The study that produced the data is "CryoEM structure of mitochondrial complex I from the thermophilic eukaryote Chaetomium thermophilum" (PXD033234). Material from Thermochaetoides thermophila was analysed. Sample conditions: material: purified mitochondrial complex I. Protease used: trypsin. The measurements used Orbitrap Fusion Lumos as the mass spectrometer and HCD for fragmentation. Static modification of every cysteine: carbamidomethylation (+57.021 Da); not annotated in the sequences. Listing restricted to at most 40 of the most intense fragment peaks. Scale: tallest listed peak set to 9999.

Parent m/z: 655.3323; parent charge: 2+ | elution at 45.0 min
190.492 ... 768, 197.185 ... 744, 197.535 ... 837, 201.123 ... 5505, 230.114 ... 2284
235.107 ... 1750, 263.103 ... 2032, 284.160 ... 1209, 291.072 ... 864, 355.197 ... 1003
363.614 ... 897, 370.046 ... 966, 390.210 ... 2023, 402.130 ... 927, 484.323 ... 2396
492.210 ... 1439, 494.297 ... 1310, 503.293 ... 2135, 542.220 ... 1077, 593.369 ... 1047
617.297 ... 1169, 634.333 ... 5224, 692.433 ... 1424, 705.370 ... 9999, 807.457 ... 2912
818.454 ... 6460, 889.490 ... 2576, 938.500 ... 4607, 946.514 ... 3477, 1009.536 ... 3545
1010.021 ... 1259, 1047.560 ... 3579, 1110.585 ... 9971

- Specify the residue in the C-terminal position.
  R (arginine).

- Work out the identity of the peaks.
  y4 at 390.210; y5 +I at 503.293; y6 +M at 634.333; y7 +A at 705.370; y8 +L at 818.454; y9 +A at 889.490; y10 +G at 946.514; y11 +T at 1047.560; b2 +FD at 263.103; b5 +TGA at 492.210; a2 at 235.107; TGA internal at 230.114

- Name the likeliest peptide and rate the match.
  FDTGALAMITGGR (near certain)

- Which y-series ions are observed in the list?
  y4, y5, y6, y7, y8, y9, y10 and y11.

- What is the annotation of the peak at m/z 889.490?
  It is y9 at m/z 889.490: the last 9 residues (ALAMITGGR), charge 1+.